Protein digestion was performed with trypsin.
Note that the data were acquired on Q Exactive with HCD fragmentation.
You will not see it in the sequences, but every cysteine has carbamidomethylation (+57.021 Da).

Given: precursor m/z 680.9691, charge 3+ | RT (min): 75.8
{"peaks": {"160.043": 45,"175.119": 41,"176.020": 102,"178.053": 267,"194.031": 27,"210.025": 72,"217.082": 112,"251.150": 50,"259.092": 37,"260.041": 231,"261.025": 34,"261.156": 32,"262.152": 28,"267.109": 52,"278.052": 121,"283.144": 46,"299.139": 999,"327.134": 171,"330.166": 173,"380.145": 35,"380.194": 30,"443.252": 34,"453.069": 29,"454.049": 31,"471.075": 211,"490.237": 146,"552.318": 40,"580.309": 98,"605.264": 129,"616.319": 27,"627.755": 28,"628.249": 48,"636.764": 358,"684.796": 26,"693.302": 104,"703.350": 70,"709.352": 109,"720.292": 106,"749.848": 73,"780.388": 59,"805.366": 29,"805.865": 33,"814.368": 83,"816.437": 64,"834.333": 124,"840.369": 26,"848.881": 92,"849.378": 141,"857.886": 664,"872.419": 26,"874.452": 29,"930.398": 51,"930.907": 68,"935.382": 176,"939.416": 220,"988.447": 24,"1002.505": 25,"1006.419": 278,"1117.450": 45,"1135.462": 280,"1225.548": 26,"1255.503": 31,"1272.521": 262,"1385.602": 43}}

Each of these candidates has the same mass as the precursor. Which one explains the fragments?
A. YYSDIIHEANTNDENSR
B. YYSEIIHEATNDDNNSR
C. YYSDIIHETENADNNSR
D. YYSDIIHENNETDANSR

YYSEIIHEATNDDNNSR, candidate B.

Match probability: 99%
Assigned peaks:
ion	m/z
a2	299.139
y15++	857.886
y11++	636.764
y10	1135.462
y9	1006.419
y11	1272.521
y16++	939.416
y8	935.382
internal-SEI	330.166
b2	327.134
y4	490.237
y15-NH3++	849.378
y5	605.264
y7	834.333
internal-SE	217.082
y6	720.292
y12++	693.302
y15-H2O++	848.881
y14++	814.368
y13++	749.848
y16-NH3++	930.907
internal-HE	267.109
internal-IH	251.150
y11-NH3++	628.249
y10-H2O	1117.450
y12	1385.602
y1	175.119
internal-YSE	380.145
internal-SEII	443.252
y14-H2O++ isotope	805.865
y11-NH3	1255.503
internal-IHE	380.194
y14-H2O++	805.366
y2	262.152
y11-H2O++	627.755
y12-NH3++	684.796